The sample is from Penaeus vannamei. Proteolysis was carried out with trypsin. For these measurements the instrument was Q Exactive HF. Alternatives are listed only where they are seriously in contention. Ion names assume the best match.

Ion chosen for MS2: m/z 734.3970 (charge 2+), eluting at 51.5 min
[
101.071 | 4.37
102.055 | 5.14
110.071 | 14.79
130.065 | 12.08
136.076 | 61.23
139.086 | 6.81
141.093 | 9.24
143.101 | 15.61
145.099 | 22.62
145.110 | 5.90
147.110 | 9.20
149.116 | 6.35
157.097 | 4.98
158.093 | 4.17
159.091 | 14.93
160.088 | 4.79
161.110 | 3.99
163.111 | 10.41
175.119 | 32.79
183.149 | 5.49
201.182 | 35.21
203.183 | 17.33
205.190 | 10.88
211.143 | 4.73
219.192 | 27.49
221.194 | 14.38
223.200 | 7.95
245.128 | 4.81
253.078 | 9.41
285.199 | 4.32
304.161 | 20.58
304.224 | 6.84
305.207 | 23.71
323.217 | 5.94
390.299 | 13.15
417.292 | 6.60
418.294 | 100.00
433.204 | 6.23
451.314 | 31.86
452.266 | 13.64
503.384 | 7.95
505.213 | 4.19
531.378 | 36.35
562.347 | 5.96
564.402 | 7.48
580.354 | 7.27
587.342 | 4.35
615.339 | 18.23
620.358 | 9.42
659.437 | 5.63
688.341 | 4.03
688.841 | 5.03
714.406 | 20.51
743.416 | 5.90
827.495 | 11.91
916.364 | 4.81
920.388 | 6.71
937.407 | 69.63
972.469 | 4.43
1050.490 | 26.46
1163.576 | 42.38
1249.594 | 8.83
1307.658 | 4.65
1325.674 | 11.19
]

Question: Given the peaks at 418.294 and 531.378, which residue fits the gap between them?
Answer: The two peaks differ by 113.084; this matches leucine or isoleucine (L/I), residue mass 113.084.

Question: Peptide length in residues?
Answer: Residue count: 9.

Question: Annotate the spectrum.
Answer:
y1 +R: 175.119
y2 +E: 304.161
y3 +E: 433.204
y7: 937.407
y8 +I: 1050.490
b1 +[iTRAQ8plex]-L: 418.294
b2 +I: 531.378
y1-NH3: 158.093
y7-NH3: 920.388
a1: 390.299
a2: 503.384
internal-PFME: 505.213
Imm-E: 102.055

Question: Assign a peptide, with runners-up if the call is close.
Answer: [iTRAQ8plex]-LIPFMEEER
Posterior probability: 99%
Not ruled out: -